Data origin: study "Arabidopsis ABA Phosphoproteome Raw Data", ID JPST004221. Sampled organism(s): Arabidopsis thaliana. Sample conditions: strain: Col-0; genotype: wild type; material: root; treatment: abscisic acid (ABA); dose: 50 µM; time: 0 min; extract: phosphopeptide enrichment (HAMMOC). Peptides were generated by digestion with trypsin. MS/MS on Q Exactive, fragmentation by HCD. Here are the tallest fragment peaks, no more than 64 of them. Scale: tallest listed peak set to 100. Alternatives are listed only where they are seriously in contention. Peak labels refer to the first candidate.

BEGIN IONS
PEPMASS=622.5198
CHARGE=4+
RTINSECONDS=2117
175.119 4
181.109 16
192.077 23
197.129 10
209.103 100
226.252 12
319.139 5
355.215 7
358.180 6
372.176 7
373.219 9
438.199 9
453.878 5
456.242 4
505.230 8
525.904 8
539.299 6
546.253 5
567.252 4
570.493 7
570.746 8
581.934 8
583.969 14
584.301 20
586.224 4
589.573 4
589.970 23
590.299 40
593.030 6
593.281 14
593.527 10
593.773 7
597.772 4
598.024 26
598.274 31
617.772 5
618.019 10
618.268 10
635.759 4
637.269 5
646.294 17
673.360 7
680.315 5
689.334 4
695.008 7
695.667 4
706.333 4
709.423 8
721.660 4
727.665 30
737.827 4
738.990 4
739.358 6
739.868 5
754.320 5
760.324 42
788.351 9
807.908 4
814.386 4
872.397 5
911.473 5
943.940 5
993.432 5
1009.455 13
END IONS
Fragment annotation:
209.10	b2
760.32	y21+++
598.27	precursor-H3PO4++++ isotope
598.02	precursor-H3PO4++++
646.29	b7-H3PO4
181.11	a2
1009.46	y8
618.27	precursor-H2O++++ isotope
618.02	precursor-H2O++++
197.13	int PV
788.35	y14++
373.22	y3
505.23	y8++
570.75	y21++++ isotope
581.93	y16+++
525.90	y14+++
570.49	y21++++
372.18	b8-H3PO4++
539.30	y5-H3PO4
637.27	y5
453.88	y12+++
911.47	y8-H3PO4
680.32	y12++
872.40	y16++
319.14	y5++
546.25	y9-NH3++
814.39	b9-H3PO4
737.83	y13++
456.24	y8-H3PO4++
175.12	y1
Assignment: AHPVDGS(+79.97)PATDGGHVPM(+15.99)KPS(+79.97)PTR (almost certain, 98%)
Mods: phosphorylation on S7, oxidation on M17 and phosphorylation on S20
Chemical formula: C98H157N31O39P2S
Precursor mass error: +2.0 ppm
Matched intensity: 56%
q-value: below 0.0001
Precursor neutral mass: 2486.050 Da